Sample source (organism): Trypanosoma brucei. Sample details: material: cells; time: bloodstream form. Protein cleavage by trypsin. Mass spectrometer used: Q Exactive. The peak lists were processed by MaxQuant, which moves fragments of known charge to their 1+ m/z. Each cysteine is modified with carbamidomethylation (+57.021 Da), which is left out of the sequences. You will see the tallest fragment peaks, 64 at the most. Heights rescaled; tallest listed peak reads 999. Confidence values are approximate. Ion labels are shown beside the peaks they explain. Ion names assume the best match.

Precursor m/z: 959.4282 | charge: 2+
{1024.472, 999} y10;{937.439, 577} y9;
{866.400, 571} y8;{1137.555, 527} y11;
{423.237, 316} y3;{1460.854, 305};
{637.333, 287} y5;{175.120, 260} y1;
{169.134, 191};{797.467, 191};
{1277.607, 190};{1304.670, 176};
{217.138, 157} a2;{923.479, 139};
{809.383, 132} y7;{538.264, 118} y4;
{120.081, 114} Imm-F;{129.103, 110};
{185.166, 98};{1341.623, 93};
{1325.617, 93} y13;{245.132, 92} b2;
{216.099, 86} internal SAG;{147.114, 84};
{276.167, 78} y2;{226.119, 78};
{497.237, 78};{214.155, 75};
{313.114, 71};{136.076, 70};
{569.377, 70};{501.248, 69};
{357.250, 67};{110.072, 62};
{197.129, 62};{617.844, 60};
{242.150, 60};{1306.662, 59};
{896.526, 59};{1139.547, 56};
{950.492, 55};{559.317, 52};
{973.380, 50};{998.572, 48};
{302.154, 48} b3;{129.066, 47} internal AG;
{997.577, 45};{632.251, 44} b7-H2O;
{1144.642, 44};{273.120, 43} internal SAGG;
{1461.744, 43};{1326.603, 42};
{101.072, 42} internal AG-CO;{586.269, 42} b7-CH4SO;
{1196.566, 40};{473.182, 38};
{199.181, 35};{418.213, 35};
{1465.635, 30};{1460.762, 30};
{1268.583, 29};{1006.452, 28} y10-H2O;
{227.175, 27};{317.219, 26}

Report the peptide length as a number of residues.
Peptide length = 19 residues.

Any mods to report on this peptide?
Yes, the following: oxidation on M6.

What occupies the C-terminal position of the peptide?
The residue is arginine (R).

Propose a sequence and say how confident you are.
LMGSGM[Oxidation]GMLSAGGDVDFTR (prob. 98%)

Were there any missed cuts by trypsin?
None.

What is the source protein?
STI1 domain-containing protein (Tb06.4F7.320, Q585Z8), residues 325 to 343.